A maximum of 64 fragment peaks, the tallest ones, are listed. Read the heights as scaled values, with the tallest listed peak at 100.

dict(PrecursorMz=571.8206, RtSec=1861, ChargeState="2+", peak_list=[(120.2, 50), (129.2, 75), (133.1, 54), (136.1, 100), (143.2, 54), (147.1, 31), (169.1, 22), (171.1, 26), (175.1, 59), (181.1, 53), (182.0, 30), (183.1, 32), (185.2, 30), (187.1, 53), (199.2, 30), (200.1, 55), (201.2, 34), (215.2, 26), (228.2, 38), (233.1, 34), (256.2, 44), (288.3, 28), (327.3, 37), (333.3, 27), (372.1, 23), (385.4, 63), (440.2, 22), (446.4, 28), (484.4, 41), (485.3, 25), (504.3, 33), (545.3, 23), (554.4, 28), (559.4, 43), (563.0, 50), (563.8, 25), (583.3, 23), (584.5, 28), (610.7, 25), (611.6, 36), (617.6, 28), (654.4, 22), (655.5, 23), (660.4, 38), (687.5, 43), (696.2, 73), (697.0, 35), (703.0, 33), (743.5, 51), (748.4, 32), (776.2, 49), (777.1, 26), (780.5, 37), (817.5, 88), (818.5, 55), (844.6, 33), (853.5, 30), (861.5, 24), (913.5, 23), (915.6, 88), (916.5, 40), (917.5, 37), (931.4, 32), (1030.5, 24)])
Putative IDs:
1. QVATC(cam)VVPIR, near certain, 99%
Chemical formula: C49H87N15O14S
Intensity explained: 24%
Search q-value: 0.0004
Neutral mass: 1141.627 Da
Stretches of unproven order: Q1-V2
Interpreted peaks: {"915.6": "y8", "385.4": "y3", "175.1": "y1", "200.1": "a2", "743.5": "y6", "563.0": "precursor-H2O²⁺", "484.4": "y4", "916.5": "y8+i", "228.2": "b2", "844.6": "y7", "288.3": "y2", "372.1": "y6²⁺ or a4", "583.3": "y5"}

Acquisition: This sample is of Exaiptasia diaphana origin. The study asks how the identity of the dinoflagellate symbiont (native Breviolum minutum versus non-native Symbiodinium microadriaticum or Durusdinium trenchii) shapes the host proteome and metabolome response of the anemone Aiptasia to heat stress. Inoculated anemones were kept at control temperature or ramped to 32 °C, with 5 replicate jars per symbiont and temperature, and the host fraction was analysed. Recorded for this sample: material: host tissue fraction (symbionts removed). The digesting enzyme was trypsin. The peptide ions were fragmented by HCD; the mass spectrometer was Orbitrap Fusion Lumos. The fragment scans are low resolution (about ±0.5 m/z).